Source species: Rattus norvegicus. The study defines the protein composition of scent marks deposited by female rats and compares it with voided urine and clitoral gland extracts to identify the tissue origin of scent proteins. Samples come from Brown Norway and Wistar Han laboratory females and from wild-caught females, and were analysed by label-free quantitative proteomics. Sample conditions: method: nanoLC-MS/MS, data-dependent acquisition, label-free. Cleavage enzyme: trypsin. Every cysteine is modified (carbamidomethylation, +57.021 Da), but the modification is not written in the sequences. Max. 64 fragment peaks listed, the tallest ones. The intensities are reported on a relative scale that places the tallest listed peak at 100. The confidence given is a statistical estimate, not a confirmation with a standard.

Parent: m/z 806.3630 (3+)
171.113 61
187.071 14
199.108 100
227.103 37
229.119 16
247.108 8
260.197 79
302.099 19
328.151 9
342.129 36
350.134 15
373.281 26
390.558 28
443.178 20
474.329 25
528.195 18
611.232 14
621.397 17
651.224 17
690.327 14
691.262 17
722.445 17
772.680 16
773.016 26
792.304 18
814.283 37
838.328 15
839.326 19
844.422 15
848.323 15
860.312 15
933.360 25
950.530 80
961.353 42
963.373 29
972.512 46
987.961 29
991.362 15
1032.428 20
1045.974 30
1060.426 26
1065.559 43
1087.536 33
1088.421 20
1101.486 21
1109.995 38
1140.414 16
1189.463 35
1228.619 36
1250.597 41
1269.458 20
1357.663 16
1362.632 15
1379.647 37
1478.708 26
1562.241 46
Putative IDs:
1. TPEDGEYFVEYDGGNTFTILK with a sodium ion in place of a proton (+21.982 Da) (unlocalised) (90%)
Marked peaks: 171.113 = a2, 199.108 = b2, 227.103 = internal PE, 229.119 = internal VE, 260.197 = y2, 302.099 = internal EDG, 328.151 = b3, 342.129 = internal PED, 373.281 = y3, 443.178 = b4, 474.329 = y4, 621.397 = y5, 651.224 = b6, 722.445 = y6, 772.680 = y20+++, 773.016 = y20+++ iso1, 814.283 = b7, 933.360 = a8, 950.530 = y9, 961.353 = b8, 987.961 = y17++, 1032.428 = a9, 1060.426 = b9, 1065.559 = y10, 1101.486 = y19-NH3++, 1109.995 = y19++, 1189.463 = b10, 1228.619 = y11, 1357.663 = y12